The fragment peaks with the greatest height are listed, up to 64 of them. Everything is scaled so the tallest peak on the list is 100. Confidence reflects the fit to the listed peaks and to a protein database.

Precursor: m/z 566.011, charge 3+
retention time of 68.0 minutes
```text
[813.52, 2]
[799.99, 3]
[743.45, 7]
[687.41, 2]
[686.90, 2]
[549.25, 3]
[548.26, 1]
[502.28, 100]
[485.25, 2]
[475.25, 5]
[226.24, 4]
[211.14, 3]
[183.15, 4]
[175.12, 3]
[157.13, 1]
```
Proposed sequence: PLLGC[Carbamidomethyl]TIKPKLGLSAK, probability 0.90
PTMs: carbamidomethylation on C5; Chemical formula: C77H138N20O20S; Calculated monoisotopic mass: 1695.0117 Da; Share of listed intensity explained: 16%; Bonds covered: 4 of 15; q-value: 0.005
Matched peaks: y(14)^2 at 743.45, a(2) at 183.15, b(2) at 211.14, y(15)^2 at 799.99, y(8) at 813.52, y(13)^2 isotope at 687.41, y(13)^2 at 686.90

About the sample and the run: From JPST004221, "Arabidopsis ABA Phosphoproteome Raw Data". Biological source: Arabidopsis thaliana. The study tracks how the Arabidopsis phosphoproteome responds to abscisic acid over time in shoots and roots. Two-week-old wild-type Col-0 seedlings were treated with 50 µM ABA for 0, 15, 30 and 90 min, with three independent biological replicates per condition. Phosphopeptides enriched by HAMMOC (hydroxy acid-modified metal oxide chromatography); label-free quantification by data-dependent acquisition on a Q Exactive. Sample conditions: strain: Col-0; genotype: wild type; material: shoot; treatment: abscisic acid (ABA); dose: 50 µM; time: 90 min; extract: phosphopeptide enrichment (HAMMOC). For digestion, trypsin was used. Instrument: Q Exactive, HCD.